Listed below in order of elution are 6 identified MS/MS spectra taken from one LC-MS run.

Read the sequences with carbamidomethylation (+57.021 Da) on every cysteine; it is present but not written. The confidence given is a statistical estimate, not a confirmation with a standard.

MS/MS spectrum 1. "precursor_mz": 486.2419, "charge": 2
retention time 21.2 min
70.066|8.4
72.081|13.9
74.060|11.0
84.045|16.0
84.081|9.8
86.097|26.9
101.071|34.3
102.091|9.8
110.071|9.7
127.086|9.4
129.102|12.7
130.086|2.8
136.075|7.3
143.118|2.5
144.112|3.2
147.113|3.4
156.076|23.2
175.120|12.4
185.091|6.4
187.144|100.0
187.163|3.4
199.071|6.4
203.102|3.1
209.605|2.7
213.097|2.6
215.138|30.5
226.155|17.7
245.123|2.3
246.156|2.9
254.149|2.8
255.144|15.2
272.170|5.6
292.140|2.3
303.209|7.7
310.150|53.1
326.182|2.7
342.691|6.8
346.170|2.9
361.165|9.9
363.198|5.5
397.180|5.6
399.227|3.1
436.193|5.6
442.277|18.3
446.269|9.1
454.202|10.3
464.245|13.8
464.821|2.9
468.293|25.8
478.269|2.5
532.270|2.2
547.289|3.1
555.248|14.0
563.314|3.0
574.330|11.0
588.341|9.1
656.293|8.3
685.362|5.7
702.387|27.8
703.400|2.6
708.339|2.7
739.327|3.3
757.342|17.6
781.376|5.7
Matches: {"TLTTTGSPGH": "secure"}
Monoisotopic mass: 970.4720 Da
Backbone bonds with an ion: 8 of 9
Identified fragments:
156.076,y1
213.097,y2
310.150,y3
397.180,y4
454.202,y5
555.248,y6
656.293,y7
757.342,y8
215.138,b2
292.140,y3-H2O
436.193,y5-H2O
739.327,y8-H2O
399.227,b4-H2O
74.060,a1
187.144,a2
185.091,int. SP
203.102,int. TT
70.066,imm(P)
86.097,imm(L/I)
110.071,imm(H)

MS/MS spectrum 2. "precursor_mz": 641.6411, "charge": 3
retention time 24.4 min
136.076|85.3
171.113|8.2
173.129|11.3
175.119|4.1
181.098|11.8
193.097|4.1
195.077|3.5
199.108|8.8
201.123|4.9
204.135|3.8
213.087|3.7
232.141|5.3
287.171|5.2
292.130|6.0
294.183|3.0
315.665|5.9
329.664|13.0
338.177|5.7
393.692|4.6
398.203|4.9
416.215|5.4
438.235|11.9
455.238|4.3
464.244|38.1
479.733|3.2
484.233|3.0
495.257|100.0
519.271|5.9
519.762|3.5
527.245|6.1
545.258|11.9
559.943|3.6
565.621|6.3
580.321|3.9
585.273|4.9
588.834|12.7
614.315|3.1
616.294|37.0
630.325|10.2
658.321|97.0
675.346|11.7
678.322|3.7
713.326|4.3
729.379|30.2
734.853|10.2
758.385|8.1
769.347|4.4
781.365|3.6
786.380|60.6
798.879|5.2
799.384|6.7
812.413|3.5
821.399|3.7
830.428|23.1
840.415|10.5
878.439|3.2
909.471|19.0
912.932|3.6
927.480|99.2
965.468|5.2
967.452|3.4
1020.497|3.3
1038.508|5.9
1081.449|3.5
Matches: {"GRQDGAHVHSTVFSPDGR": "probable"}
Monoisotopic mass: 1921.9143 Da
Backbone bonds with an ion: 7 of 17
Identified fragments:
175.119,y1
232.141,y2
678.322,y6
878.439,y8
965.468,y9
585.273,b6
821.399,b8
479.733,b9 2+

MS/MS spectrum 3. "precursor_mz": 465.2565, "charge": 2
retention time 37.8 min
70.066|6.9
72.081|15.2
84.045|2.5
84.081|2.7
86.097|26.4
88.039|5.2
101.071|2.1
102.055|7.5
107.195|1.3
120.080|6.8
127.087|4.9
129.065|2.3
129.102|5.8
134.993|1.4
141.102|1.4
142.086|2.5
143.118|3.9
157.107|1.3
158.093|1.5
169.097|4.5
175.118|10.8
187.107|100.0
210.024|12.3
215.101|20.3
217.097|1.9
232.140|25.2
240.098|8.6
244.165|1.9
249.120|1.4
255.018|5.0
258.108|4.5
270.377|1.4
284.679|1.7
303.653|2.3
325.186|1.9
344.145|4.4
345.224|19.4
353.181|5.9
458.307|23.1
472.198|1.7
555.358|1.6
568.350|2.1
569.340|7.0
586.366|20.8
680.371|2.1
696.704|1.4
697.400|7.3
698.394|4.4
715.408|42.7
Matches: {"VDEQIVAR": "secure"}
Monoisotopic mass: 928.4978 Da
Backbone bonds with an ion: 5 of 7
Identified fragments:
175.118,y1
345.224,y3
458.307,y4
586.366,y5
715.408,y6
215.101,b2
344.145,b3
472.198,b4
157.107,y1-H2O
158.093,y1-NH3
569.340,y5-NH3
697.400,y6-H2O
187.107,a2
240.098,int. EQ-H2O
258.108,int. EQ
72.081,imm(V)
84.045,imm(E-H2O)
86.097,imm(L/I)
88.039,imm(D)
101.071,imm(Q)
102.055,imm(E)

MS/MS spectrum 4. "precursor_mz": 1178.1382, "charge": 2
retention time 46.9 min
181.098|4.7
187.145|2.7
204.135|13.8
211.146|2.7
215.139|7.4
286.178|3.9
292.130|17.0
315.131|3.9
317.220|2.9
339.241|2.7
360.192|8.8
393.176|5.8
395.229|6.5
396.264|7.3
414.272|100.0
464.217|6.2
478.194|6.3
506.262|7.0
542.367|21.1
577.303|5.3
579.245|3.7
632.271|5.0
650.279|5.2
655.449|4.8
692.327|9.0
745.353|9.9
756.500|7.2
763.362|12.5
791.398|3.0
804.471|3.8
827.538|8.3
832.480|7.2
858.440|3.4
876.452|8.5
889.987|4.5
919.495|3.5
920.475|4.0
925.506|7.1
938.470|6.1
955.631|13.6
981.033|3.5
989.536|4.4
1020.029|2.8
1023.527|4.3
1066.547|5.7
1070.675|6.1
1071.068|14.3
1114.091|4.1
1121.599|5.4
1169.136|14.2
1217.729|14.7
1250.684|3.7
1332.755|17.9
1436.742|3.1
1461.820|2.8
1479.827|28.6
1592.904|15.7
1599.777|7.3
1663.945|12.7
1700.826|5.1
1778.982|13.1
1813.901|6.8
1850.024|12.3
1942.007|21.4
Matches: {"ITYQADALFDFDKATLKPLGK": "secure"}
Monoisotopic mass: 2354.2522 Da
Backbone bonds with an ion: 19 of 20
Identified fragments:
204.135,y2
317.220,y3
414.272,y4
542.367,y5
655.449,y6
756.500,y7
827.538,y8
955.631,y9
1070.675,y10
1217.729,y11
1332.755,y12
1479.827,y13
1592.904,y14
1663.945,y15
832.480,y15 2+
1778.982,y16
889.987,y16 2+
1850.024,y17
925.506,y17 2+
989.536,y18 2+
1071.068,y19 2+
1121.599,y20 2+
215.139,b2
506.262,b4
577.303,b5
692.327,b6
763.362,b7
876.452,b8
1023.527,b9
1599.777,b14
1700.826,b15
1813.901,b16
1942.007,b17
1020.029,b18 2+
396.264,y4-H2O
1461.820,y13-H2O
981.033,y18-NH3 2+
360.192,b3-H2O
745.353,b7-H2O
858.440,b8-H2O
791.398,b14-H2O 2+
187.145,a2
1169.136,parent-H2O 2+
211.146,int. PL
286.178,int. ATL
292.130,int. YQ
315.131,int. QAD
339.241,int. LKP
393.176,int. TYQ
464.217,int. TYQA
478.194,int. YQAD

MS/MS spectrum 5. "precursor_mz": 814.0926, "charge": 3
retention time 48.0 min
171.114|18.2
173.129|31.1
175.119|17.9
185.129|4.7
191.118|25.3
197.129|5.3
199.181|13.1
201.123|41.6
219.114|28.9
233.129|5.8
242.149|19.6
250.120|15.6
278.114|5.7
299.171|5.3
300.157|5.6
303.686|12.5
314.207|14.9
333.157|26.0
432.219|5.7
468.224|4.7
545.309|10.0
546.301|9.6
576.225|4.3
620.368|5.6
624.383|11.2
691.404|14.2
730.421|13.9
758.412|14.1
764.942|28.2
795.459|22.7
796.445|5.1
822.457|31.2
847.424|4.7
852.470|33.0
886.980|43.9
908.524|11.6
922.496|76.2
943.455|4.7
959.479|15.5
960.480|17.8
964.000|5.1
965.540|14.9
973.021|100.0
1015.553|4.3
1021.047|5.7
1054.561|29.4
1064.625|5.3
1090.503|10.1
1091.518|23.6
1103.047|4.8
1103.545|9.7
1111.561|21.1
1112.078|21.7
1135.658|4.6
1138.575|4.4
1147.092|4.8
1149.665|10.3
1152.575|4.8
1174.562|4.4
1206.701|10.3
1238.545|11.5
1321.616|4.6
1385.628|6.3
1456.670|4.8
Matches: {"FANYTAEDFAAGGFRVVPPAIAR": "secure"}
Monoisotopic mass: 2439.2335 Da
Backbone bonds with an ion: 12 of 22
Identified fragments:
175.119,y1
624.383,y6
620.368,y12 2+
691.404,y14 2+
764.942,y15 2+
822.457,y16 2+
886.980,y17 2+
922.496,y18 2+
973.021,y19 2+
1054.561,y20 2+
1147.092,y22 2+
219.114,b2
333.157,b3
1138.575,y22-NH3 2+
191.118,a2
185.129,int. AI
197.129,int. VP
250.120,int. NY-CO
278.114,int. NY

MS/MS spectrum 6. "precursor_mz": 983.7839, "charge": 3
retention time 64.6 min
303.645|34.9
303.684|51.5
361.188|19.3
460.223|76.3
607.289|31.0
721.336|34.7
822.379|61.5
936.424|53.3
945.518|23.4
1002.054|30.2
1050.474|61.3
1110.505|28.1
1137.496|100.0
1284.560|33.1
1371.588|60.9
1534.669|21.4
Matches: {"FTSANYAGLQFGGTYSFSNNTNFGNNR": "probable"}
Monoisotopic mass: 2948.3114 Da
Backbone bonds with an ion: 10 of 26
Identified fragments:
460.223,y4
607.289,y5
721.336,y6
822.379,y7
936.424,y8
1050.474,y9
1137.496,y10
1284.560,y11
1371.588,y12
1534.669,y13

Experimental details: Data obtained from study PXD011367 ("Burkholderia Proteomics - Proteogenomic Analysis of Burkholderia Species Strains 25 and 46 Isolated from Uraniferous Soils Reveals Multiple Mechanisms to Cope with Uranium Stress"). The sample is from Burkholderia sp. H5.7(2011). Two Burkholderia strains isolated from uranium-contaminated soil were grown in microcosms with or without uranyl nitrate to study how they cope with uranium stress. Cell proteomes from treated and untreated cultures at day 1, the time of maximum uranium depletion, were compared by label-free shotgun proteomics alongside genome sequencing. The sample: strain: SRS-46; genome: SAMN08567954; material: cells; treatment: untreated (no uranium); dose: 0 µM uranium; time: 1 day; medium: 4 M medium with 0.04% yeast extract. The proteins were cleaved with trypsin. Instrument: Q Exactive.